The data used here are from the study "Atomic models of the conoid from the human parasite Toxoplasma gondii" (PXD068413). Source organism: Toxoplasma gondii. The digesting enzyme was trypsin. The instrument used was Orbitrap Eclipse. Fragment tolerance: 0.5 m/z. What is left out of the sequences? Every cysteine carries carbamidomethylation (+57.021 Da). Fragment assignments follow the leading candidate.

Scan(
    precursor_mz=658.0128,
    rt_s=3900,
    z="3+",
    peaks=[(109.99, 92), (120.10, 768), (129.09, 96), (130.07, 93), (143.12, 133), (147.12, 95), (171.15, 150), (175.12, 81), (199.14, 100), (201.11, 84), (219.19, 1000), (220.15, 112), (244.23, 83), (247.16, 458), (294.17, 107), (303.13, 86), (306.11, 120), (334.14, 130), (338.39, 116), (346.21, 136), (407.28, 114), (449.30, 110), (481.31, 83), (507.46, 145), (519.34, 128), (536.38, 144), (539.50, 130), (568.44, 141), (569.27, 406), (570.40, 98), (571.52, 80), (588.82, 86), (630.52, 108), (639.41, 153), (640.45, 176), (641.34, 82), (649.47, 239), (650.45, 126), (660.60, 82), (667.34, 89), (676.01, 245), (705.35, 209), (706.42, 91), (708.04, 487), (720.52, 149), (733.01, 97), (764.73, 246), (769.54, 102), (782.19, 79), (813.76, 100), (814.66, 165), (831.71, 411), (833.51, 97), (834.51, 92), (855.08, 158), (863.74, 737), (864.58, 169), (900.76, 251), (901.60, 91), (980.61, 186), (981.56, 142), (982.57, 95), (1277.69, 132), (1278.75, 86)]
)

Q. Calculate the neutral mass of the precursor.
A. It is 1971.017 Da, since (m/z − 1.00728) × 3 gives that value.

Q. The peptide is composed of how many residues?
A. Peptide length = 17 residues.

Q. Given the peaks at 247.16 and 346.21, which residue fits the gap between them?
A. Peak-to-peak difference 99.05; matches valine (V), residue mass 99.07.

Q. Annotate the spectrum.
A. 147.12 = y1 +K, 294.17 = y2 +M[Oxidation], 407.28 = y3 +L, 536.38 = y4 +E, 649.47 = y5 +L, 720.52 = y6 +A, 1277.69 = y11, 639.41 = y11++, 708.04 = y12++ +H, 764.73 = y13++ +I, 863.74 = y15++ +VV, 247.16 = b2 +FV, 346.21 = b3 +V, 519.34 = y4-NH3, 630.52 = y11-H2O++, 219.19 = a2, 120.10 = imm(F), 650.45 = y5 M+1, 1278.75 = y11 M+1

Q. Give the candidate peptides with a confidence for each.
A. FVVVIHNEGEQALELM[Oxidation]K 0.99

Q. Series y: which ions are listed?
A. y1, y2, y3, y4, y5, y6, y11, y12, y13 and y15.

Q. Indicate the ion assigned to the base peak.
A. Assignment for m/z 219.19: a2, i.e. the first 2 residues (FV), charge 1+, minus CO.